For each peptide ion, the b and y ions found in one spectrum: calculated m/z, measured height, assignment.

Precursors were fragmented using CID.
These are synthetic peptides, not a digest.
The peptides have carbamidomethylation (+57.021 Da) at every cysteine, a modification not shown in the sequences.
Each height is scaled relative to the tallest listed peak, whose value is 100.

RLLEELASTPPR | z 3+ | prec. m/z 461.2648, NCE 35
(175.1190,3) [y1]
(185.1159,6) [y3²⁺]
(192.1419,1) [b3²⁺]
(235.6397,4) [y4²⁺]
(256.6632,1) [b4²⁺]
(270.1924,8) [b2]
(272.1717,3) [y2]
(279.1557,6) [y5²⁺]
(321.1845,1) [b5²⁺]
(369.2245,100) [y3]
(371.2163,5) [y7²⁺]
(377.7265,25) [b6²⁺]
(383.2765,4) [b3]
(413.2451,59) [b7²⁺]
(456.7611,1) [b8²⁺]
(470.2722,21) [y4]
(507.2849,21) [b9²⁺]
(512.3191,5) [b4]
(557.3042,42) [y5]
(604.3377,3) [b11²⁺]
(613.3430,3) [y11²⁺]
(628.3413,11) [y6]
(641.3617,29) [b5]
(741.4254,1) [y7]
(754.4457,22) [b6]
(825.4828,11) [b7]
(912.5149,1) [b8]
(1013.5626,1) [b9]

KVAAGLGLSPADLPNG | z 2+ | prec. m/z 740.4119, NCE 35
(228.1707,1) [b2]
(287.1350,37) [y3]
(299.2078,2) [b3]
(370.2449,3) [b4]
(399.2476,1) [b9²⁺]
(400.2191,10) [y4]
(427.2664,1) [b5]
(447.7740,1) [b10²⁺]
(483.2926,2) [b11²⁺]
(515.2460,2) [y5]
(540.3504,17) [b6]
(586.2831,1) [y6]
(597.3481,7) [b13²⁺]
(597.3719,7) [b7]
(645.8745,11) [b14²⁺]
(683.3359,32) [y7]
(702.8959,31) [b15²⁺]
(710.4559,31) [b8]
(770.3679,28) [y8]
(797.4880,33) [b9]
(883.4520,3) [y9]
(894.5407,2) [b10]
(940.4734,14) [y10]
(965.5778,8) [b11]
(1053.5575,2) [y11]
(1080.6047,18) [b12]
(1110.5790,5) [y12]
(1181.6161,5) [y13]
(1193.6888,100) [b13]
(1252.6532,4) [y14]
(1290.7416,1) [b14]
(1351.7216,2) [y15]

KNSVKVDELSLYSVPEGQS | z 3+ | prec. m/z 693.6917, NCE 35
(215.1264,1) [b4²⁺]
(234.1084,1) [y2]
(243.1452,1) [b2]
(279.1739,1) [b5²⁺]
(291.1299,1) [y3]
(330.1772,1) [b3]
(386.2216,1) [b7²⁺]
(420.1725,1) [y4]
(429.2456,2) [b4]
(507.2849,2) [b9²⁺]
(517.2253,34) [y5]
(550.8010,3) [b10²⁺]
(557.3406,1) [b5]
(607.3430,7) [b11²⁺]
(616.2937,5) [y6]
(656.4090,2) [b6]
(703.3257,2) [y7]
(732.3907,10) [b13²⁺]
(771.4359,1) [b7]
(781.9249,100) [b14²⁺]
(830.4512,2) [b15²⁺]
(866.3890,3) [y8]
(875.4489,1) [y16²⁺]
(894.9725,8) [b16²⁺]
(900.4785,1) [b8]
(918.9649,1) [y17²⁺]
(923.4833,4) [b17²⁺]
(975.9864,6) [y18²⁺]
(979.4731,1) [y9]
(987.5126,7) [b18²⁺]
(1013.5626,1) [b9]
(1066.5051,1) [y10]
(1100.5946,1) [b10]
(1179.5892,1) [y11]
(1213.6787,1) [b11]
(1423.6587,1) [y13]

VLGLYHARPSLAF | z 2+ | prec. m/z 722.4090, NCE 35
(213.1598,2) [b2]
(237.1234,1) [y2]
(270.1812,9) [b3]
(342.1974,1) [b6²⁺]
(350.2074,1) [y3]
(381.2189,1) [y7²⁺]
(383.2653,4) [b4]
(437.2395,1) [y4]
(449.7483,6) [y8²⁺]
(455.7665,1) [b8²⁺]
(504.2929,1) [b9²⁺]
(531.2800,9) [y9²⁺]
(534.2922,36) [y5]
(546.3286,6) [b5]
(547.8089,5) [b10²⁺]
(587.8220,6) [y10²⁺]
(604.3510,35) [b11²⁺]
(616.3328,61) [y11²⁺]
(639.8695,100) [b12²⁺]
(672.8748,23) [y12²⁺]
(683.3875,24) [b6]
(690.3933,26) [y6]
(754.4246,18) [b7]
(761.4304,42) [y7]
(898.4894,66) [y8]
(910.5258,48) [b8]
(1007.5785,1) [b9]
(1061.5527,50) [y9]
(1094.6106,1) [b10]
(1174.6367,2) [y10]
(1207.6946,2) [b11]
(1231.6582,14) [y11]
(1278.7317,1) [b12]
(1344.7423,1) [y12]

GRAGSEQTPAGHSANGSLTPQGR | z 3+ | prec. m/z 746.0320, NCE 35
(214.1299,8) [b2]
(215.1139,4) [b5²⁺]
(232.1404,6) [y2]
(285.1670,4) [b3]
(343.6645,3) [b7²⁺]
(360.1990,2) [y3]
(429.2205,3) [b5]
(457.2518,100) [y4]
(478.2332,9) [b10²⁺]
(506.7440,2) [b11²⁺]
(558.2631,68) [b6]
(558.2994,68) [y5]
(575.2734,63) [b12²⁺]
(612.8076,37) [y12²⁺]
(618.7894,69) [b13²⁺]
(641.3184,38) [y13²⁺]
(654.3080,38) [b14²⁺]
(671.3835,39) [y6]
(676.8369,19) [y14²⁺]
(686.3217,23) [b7]
(711.3295,83) [b15²⁺]
(725.3633,71) [y15²⁺]
(739.8402,53) [b16²⁺]
(758.4155,28) [y7]
(775.8871,11) [y16²⁺]
(787.3693,53) [b8]
(815.4370,76) [y8]
(884.4221,2) [b9]
(890.4221,77) [b19²⁺]
(904.4377,3) [y18²⁺]
(929.4799,53) [y9]
(955.4592,32) [b10]
(1000.5170,69) [y10]
(1002.9777,11) [b21²⁺]
(1012.4807,32) [b11]
(1087.5491,74) [y11]
(1090.0336,8) [y22²⁺]
(1149.5396,11) [b12]
(1224.6080,4) [y12]
(1281.6294,16) [y13]
(1449.7194,8) [y15]

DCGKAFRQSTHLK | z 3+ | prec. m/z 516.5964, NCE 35
(147.1128,2) [y1]
(199.1315,1) [y3²⁺]
(231.0943,1) [b4²⁺]
(260.1969,10) [y2]
(266.6129,1) [b5²⁺]
(276.0649,8) [b2]
(293.1714,7) [y5²⁺]
(333.0863,2) [b3]
(340.1471,1) [b6²⁺]
(357.2007,1) [y6²⁺]
(397.2558,2) [y3]
(418.1976,5) [b7²⁺]
(435.2512,7) [y7²⁺]
(461.1813,3) [b4]
(482.2269,4) [b8²⁺]
(498.3035,7) [y4]
(508.7854,4) [y8²⁺]
(525.7429,1) [b9²⁺]
(532.2184,3) [b5]
(544.3040,24) [y9²⁺]
(576.2667,5) [b10²⁺]
(585.3355,5) [y5]
(608.3515,10) [y10²⁺]
(636.8622,83) [y11²⁺]
(644.7962,79) [b11²⁺]
(679.2868,5) [b6]
(701.3383,100) [b12²⁺]
(713.3940,4) [y6]
(716.8775,5) [y12²⁺]
(835.3879,1) [b7]
(869.4952,1) [y7]
(963.4465,1) [b8]
(1016.5636,1) [y8]
(1050.4785,1) [b9]
(1087.6007,1) [y9]
(1151.5262,1) [b10]
(1288.5851,1) [b11]

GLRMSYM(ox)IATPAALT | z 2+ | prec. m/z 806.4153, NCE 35
(233.1496,1) [y2]
(304.1867,1) [y3]
(327.2139,1) [b3]
(375.2238,1) [y4]
(428.1962,1) [b7²⁺]
(458.2544,1) [b4]
(472.2766,41) [y5]
(484.7383,1) [b8²⁺]
(520.2568,1) [b9²⁺]
(545.2864,1) [b5]
(570.7806,2) [b10²⁺]
(573.3243,15) [y6]
(619.3070,2) [b11²⁺]
(644.3614,4) [y7]
(654.8256,17) [b12²⁺]
(690.3441,56) [b13²⁺]
(708.3497,3) [b6]
(721.3625,1) [y13²⁺]
(746.8862,100) [b14²⁺]
(757.4454,3) [y8]
(777.9045,2) [y14²⁺]
(855.3851,5) [b7]
(904.4808,2) [y9]
(968.4692,13) [b8]
(1039.5063,28) [b9]
(1067.5442,1) [y10]
(1140.5540,94) [b10]
(1154.5762,1) [y11]
(1237.6068,1) [b11]
(1285.6167,1) [y12]
(1308.6439,5) [b12]
(1379.6810,6) [b13]
(1441.7178,1) [y13]
(1492.7650,1) [b14]

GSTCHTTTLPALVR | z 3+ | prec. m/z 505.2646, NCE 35
(175.1190,3) [y1]
(194.1394,1) [y3²⁺]
(246.1084,1) [b3]
(272.1026,2) [b5²⁺]
(274.1874,3) [y2]
(278.1843,55) [y5²⁺]
(334.7263,5) [y6²⁺]
(373.1503,3) [b7²⁺]
(385.2502,2) [y7²⁺]
(387.2714,8) [y3]
(406.1391,3) [b4]
(423.6742,4) [b8²⁺]
(435.7740,1) [y8²⁺]
(458.3085,13) [y4]
(480.2162,82) [b9²⁺]
(486.2979,15) [y9²⁺]
(528.7426,2) [b10²⁺]
(543.1980,2) [b5]
(555.3613,100) [y5]
(564.2611,5) [b11²⁺]
(620.8032,17) [b12²⁺]
(644.2457,5) [b6]
(668.4454,4) [y6]
(670.3373,3) [b13²⁺]
(685.3665,8) [y12²⁺]
(745.2933,3) [b7]
(769.4930,3) [y7]
(846.3411,3) [b8]
(870.5407,1) [y8]
(959.4251,21) [b9]
(1108.6473,1) [y10]
(1127.5150,1) [b11]